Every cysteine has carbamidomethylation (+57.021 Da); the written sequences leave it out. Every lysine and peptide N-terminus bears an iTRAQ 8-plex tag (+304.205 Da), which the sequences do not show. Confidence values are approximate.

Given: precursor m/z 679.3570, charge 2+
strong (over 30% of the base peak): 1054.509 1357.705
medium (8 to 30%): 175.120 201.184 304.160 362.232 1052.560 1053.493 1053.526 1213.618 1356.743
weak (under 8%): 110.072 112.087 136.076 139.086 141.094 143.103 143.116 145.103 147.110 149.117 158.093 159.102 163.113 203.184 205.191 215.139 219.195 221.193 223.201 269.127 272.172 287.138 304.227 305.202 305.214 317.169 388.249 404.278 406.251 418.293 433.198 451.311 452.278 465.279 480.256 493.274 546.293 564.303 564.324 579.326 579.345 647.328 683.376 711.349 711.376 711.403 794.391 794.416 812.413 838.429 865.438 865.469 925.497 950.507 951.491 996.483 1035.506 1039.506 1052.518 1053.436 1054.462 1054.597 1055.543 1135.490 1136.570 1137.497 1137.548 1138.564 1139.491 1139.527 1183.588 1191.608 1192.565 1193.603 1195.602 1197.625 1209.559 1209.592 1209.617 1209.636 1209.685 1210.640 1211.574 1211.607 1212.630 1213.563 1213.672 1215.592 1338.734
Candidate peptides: {"GMAFTLEER": "99%"}
Chemical formula: C52[13C]7H96N15[15N]O18S; Calculated mass: 1356.7014 Da; Error: -1.5 ppm; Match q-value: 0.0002; Protein match: Malic enzyme (ME3, A0ABI7YKI8); Protein positions: 160-168; Observed mass: 1356.699 Da
Ions assigned: 112.087 imm R-NH3, 158.093 y1-NH3, 175.120 y1, 287.138 y2-NH3, 304.160 y2, 362.232 b1, 433.198 y3, 465.279 a2, 493.274 b2, 546.293 y4, 564.303 b3, 647.328 y5, 683.376 a4, 711.376 b4, 794.416 y6, 812.413 b5, 865.438 y7, 925.497 b6, 996.483 y8, 1183.588 b8, 1357.705 p

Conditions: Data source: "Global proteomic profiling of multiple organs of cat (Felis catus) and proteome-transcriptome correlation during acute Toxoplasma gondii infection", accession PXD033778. The sample under study is from Felis catus. The sample: time: 7 days post-infection. The digest was prepared with trypsin. Mass spectrometer used: TripleTOF 5600.